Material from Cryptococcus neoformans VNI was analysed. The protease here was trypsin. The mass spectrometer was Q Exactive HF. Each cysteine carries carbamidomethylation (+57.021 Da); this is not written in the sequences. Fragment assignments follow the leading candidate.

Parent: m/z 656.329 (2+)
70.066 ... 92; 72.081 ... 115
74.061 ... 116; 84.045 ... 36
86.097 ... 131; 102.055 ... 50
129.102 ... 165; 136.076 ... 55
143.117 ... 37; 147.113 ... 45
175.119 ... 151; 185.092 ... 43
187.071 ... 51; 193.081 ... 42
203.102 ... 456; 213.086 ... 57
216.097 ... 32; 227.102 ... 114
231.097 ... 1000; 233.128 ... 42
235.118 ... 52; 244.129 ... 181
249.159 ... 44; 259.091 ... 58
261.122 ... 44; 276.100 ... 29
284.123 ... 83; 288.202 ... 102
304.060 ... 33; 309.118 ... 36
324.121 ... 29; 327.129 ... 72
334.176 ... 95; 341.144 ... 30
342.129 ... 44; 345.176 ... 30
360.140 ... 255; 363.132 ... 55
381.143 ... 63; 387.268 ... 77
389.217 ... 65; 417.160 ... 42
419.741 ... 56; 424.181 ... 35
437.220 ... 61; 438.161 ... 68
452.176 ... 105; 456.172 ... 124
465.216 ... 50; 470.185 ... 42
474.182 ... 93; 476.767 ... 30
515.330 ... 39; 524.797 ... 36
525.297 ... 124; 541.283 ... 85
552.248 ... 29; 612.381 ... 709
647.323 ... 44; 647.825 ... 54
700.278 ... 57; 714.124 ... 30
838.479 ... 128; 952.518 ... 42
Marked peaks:
| m/z | ion |
|---|---|
| 70.07 | imm. P |
| 72.08 | imm. V |
| 74.06 | a1 |
| 84.05 | imm. E-H2O |
| 86.10 | imm. L/I |
| 102.06 | imm. E |
| 175.12 | y1 |
| 187.07 | int(EG) |
| 203.10 | a2 |
| 213.09 | b2-H2O |
| 227.10 | int(PE) |
| 231.10 | b2 |
| 259.09 | int(EE) |
| 284.12 | int(GPE) |
| 288.20 | y2 |
| 341.14 | int(EGGP) |
| 342.13 | b3-H2O |
| 360.14 | b3 |
| 387.27 | y3 |
| 417.16 | b4 |
| 419.74 | y8(2+) |
| 456.17 | b5-H2O |
| 474.18 | b5 |
| 476.77 | y10(2+) |
| 515.33 | y5 |
| 541.28 | y11(2+) |
| 612.38 | y6 |
| 647.32 | precursor-H2O(2+) |
| 647.83 | precursor-H2O(2+) 13C |
| 700.28 | b7 |
| 838.48 | y8 |
| 952.52 | y10 |
Rank 1: TEEGGPEPGAVLR [almost certain]
Molecular formula: C55H90N16O21
Matched intensity: 71%
From protein: Glycerol-3-phosphate dehydrogenase (CNAG_02814, J9VMS4)
Position in protein: 76-88
Organism: Cryptococcus neoformans
Order not shown by the fragments: T1-E2, P6-E7, G9-A10